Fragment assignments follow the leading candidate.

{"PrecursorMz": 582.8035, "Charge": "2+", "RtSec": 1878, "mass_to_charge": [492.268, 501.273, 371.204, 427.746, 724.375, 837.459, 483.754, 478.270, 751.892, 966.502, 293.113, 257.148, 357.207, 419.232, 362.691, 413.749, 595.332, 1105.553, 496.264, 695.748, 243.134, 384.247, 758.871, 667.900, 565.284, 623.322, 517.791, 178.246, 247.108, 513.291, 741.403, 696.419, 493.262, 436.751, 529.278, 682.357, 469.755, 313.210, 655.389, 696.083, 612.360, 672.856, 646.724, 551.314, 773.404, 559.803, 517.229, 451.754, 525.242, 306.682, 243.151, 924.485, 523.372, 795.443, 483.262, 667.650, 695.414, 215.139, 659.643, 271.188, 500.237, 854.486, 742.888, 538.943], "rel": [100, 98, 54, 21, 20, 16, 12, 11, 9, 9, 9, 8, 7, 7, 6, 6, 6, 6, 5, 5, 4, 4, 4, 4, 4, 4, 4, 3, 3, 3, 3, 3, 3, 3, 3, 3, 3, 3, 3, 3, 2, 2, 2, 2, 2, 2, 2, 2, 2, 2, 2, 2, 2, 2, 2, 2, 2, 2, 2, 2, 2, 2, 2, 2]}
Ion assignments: 313.21: b(2) | 384.25: b(3) | 513.29: b(4) | 257.15: b(4)++ | 612.36: b(5) | 306.68: b(5)++ | 741.40: b(6) | 371.20: b(6)++ | 854.49: b(7) | 427.75: b(7)++ | 492.27: b(8)++ | 293.11: y(2)-H2O | 496.26: b(4)-NH3 | 595.33: b(5)-NH3 | 724.38: b(6)-NH3 | 362.69: b(6)-NH3++ | 837.46: b(7)-NH3 | 419.23: b(7)-NH3++ | 966.50: b(8)-NH3 | 483.26: b(8)-H2O++ | 483.75: b(8)-NH3++ | 215.14: int EL-CO | 243.13: int EL
Putative IDs:
  RRAEVELEY: confident, 99%
PTMs: none | Chemical formula: C50H81N15O17 | Calculated mass: 1163.5935 Da | Mass error: -0.9 ppm | Source protein: Rho GTPase-activating protein 4 (ARHGAP4, P98171) | Position in protein: 55-63 | Species: Homo sapiens | Observed mass: 1163.592 Da

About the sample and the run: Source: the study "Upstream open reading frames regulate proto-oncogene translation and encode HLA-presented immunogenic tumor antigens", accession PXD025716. Material from Homo sapiens was analysed. Experimental condition: material: CD34-enriched hematopoietic progenitor cells from mobilized blood; clinical group: benign (no hematological malignancy); extract: HLA class I peptides (W6/32 immunoaffinity); method: nano-LC-MS/MS, Orbitrap Fusion Lumos, CID, positive. No protease was used to prepare these peptides. Fragmentation type: CID.